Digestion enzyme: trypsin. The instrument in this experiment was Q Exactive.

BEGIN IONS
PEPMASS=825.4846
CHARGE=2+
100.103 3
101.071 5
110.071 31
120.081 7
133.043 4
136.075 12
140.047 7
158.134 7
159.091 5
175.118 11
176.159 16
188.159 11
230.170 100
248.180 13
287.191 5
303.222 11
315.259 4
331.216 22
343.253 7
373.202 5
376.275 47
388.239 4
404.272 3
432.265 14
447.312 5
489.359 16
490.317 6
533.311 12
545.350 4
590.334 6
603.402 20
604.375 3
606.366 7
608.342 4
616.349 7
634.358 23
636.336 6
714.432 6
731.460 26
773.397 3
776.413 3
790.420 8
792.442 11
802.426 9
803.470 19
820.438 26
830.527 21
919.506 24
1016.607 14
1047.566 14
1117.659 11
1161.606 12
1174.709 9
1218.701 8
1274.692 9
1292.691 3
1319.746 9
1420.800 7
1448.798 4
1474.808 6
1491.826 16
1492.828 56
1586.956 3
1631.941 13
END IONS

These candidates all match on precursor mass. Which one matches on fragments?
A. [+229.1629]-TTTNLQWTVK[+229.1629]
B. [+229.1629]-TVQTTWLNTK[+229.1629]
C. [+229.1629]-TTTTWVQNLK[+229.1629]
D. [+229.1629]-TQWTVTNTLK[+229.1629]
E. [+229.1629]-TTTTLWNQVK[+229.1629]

C; [+229.1629]-TTTTWVQNLK[+229.1629].

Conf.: 99%
Marked peaks: {"101.07": "Imm-Q", "159.09": "Imm-W", "230.17": "tag ion", "303.22": "a1", "331.22": "b1", "376.28": "y1", "404.27": "a2", "432.27": "b2", "489.36": "y2", "533.31": "b3", "603.40": "y3", "606.37": "a4", "616.35": "b4-H2O", "634.36": "b4", "714.43": "y4-NH3", "731.46": "y4", "792.44": "a5", "802.43": "b5-H2O", "820.44": "b5", "830.53": "y5", "919.51": "b6", "1016.61": "y6", "1047.57": "b7", "1117.66": "y7", "1161.61": "b8", "1218.70": "y8", "1274.69": "b9", "1319.75": "y9"}